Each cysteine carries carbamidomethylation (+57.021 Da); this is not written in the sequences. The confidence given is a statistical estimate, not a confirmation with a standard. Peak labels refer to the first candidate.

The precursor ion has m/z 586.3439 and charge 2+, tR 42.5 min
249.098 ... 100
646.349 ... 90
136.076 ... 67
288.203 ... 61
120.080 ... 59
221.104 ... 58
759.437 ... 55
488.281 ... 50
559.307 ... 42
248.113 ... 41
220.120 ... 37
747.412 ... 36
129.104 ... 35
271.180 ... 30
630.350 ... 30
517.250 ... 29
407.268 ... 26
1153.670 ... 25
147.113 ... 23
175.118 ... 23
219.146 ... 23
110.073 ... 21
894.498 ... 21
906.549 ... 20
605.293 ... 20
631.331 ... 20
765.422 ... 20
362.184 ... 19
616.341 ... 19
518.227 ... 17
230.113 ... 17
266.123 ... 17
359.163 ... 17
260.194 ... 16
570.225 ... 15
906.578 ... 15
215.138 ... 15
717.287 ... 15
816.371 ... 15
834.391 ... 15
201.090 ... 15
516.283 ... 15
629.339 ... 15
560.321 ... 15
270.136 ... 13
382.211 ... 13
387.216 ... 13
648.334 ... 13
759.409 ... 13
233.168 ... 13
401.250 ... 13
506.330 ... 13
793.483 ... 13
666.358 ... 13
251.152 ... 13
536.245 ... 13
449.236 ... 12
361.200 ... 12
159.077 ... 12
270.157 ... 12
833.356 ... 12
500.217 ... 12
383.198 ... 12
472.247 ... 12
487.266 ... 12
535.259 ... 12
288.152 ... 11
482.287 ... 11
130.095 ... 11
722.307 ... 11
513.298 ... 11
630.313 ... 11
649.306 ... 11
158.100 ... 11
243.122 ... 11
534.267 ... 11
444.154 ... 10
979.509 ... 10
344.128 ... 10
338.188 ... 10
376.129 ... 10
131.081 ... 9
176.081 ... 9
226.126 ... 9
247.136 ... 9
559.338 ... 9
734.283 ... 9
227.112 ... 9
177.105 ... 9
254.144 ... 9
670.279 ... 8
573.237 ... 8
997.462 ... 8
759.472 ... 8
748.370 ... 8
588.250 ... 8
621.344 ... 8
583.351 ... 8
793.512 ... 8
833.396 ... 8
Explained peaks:
m/z 110.073: immonium H
m/z 120.080: immonium F
m/z 147.113: y1
m/z 248.113: b2-H2O
m/z 249.098: b2-NH3
m/z 260.194: y2
m/z 266.123: b2
m/z 361.200: b3-H2O
m/z 362.184: b3-NH3
m/z 407.268: y3
m/z 506.330: y4
m/z 513.298: b9++
m/z 535.259: b5-H2O
m/z 536.245: b5-NH3
m/z 648.334: b6-H2O
m/z 666.358: b6
m/z 747.412: b7-H2O
m/z 765.422: b7
m/z 793.483: y7
m/z 894.498: b8-H2O
m/z 906.578: y8
Top hit: QHLSSIVFIK
Chance of being right: 99%
Modified residues: none
Calculated mass: 1170.6761 Da
Precursor error: -2.4 ppm
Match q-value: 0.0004
Organism: Mus musculus
Order not fixed by the main ion series: Q1-H2, S4-I6

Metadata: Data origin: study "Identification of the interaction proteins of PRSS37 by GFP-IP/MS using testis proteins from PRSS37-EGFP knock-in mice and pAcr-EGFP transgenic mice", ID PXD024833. Species: Mus musculus. Sample conditions: material: testis; genotype: pAcr-EGFP transgenic; extract: anti-GFP immunoprecipitation. Digestion: trypsin. MS instrument: TripleTOF 5600.